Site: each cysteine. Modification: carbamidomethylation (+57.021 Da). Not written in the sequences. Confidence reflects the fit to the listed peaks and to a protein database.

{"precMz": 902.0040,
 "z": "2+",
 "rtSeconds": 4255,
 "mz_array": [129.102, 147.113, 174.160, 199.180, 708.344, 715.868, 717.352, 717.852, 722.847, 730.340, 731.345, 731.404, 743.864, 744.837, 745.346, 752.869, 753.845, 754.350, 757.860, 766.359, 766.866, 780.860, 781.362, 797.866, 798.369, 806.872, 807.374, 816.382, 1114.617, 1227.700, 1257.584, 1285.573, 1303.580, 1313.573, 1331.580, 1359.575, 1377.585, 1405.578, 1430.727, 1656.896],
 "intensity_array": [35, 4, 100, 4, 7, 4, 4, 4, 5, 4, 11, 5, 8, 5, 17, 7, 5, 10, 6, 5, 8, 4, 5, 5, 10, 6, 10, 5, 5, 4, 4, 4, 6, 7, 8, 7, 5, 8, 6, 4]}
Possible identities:
1. ILDAYLNEVRQDLLK | strong
PTMs: none | Error: -0.2 ppm | Share of listed intensity explained: 19% | Order not shown by the fragments: I1-D3, A4-Y5, N7-D12
Assignments: {"129.102": "y1-H2O", "147.113": "y1", "199.180": "a2", "715.868": "b12(2+)", "731.404": "y12(2+)", "1114.617": "y9", "1227.700": "y10", "1430.727": "b12", "1656.896": "b14"}

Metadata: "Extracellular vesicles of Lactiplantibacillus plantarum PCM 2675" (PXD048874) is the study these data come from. EVs from cells on MRS agar by differential centrifugation; 20 µg protein in SDS Tris buffer, sonicated, TCA precipitated, Trypsin/Lys-C digested; nanoLC (UltiMate 3000) with Q Exactive HF, data-dependent MS/MS. Sample conditions: organism: Lactiplantibacillus plantarum; strain: PCM 2675; material: extracellular vesicles; medium: MRS agar. Peptides were produced with trypsin as the protease. The instrument used was Q Exactive HF.